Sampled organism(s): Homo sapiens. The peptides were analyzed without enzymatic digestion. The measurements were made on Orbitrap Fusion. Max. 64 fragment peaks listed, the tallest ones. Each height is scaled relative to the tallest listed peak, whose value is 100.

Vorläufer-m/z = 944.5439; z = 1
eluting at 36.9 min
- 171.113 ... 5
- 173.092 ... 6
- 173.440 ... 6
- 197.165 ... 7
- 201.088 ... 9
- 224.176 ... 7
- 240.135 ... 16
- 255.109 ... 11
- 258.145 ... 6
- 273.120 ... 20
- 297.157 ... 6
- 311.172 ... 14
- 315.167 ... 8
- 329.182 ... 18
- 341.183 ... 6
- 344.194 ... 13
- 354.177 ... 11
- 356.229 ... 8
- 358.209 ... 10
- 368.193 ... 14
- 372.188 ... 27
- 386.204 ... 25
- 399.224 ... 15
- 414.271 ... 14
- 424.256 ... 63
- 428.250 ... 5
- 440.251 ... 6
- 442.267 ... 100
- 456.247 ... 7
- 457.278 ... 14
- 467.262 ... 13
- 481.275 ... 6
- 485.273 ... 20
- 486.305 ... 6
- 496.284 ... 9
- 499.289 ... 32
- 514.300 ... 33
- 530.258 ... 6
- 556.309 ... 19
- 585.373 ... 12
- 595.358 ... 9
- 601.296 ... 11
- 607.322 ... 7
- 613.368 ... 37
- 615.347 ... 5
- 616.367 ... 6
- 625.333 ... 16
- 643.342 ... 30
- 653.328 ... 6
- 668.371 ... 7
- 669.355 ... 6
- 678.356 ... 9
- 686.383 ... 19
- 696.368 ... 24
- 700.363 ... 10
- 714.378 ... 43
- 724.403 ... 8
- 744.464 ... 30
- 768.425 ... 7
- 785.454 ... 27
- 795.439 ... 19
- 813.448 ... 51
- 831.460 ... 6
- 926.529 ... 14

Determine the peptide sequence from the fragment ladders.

The precursor, m/z 944.5439 with charge state 1+, has neutral mass 943.537 Da.

b ions read from the N-terminal end; the starting point is a proton (1.007):
b2 201.088: +200.081 = a gap consistent with A + E, or C + P
b3 329.182: +128.094 = K
b4 442.267: +113.085 = L/I
b5 499.289: +57.022 = G
b6 556.309: +57.020 = G
b7 643.342: +87.033 = S
b8 714.378: +71.036 = A
b9 813.448: +99.070 = V
From the last b ion to the whole peptide (MH+ - H2O): 113.09 = L/I

What the steps support is {200.081}KLGGSAVL; they leave the rest open. L is written for L/I.

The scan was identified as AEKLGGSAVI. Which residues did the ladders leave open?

200.081 Da is AE, whose residues add up to 200.080.
Whole peptide: calculated 943.534 Da, measured 943.537.

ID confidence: 99%
Identified fragments: 616.37: y7, 744.46: y8, 201.09: b2, 329.18: b3, 442.27: b4, 499.29: b5, 556.31: b6, 643.34: b7, 714.38: b8, 813.45: b9, 428.25: y5-H2O, 485.27: y6-H2O, 481.28: b5-H2O, 625.33: b7-H2O, 696.37: b8-H2O, 795.44: b9-H2O, 173.09: a2, 414.27: a4, 615.35: a7, 686.38: a8, 785.45: a9, 926.53: precursor-H2O, 171.11: LG internal, 240.14: EK-H2O internal, 258.15: EK internal, 273.12: GGSA internal, 315.17: LGGS internal, 356.23: KLGG internal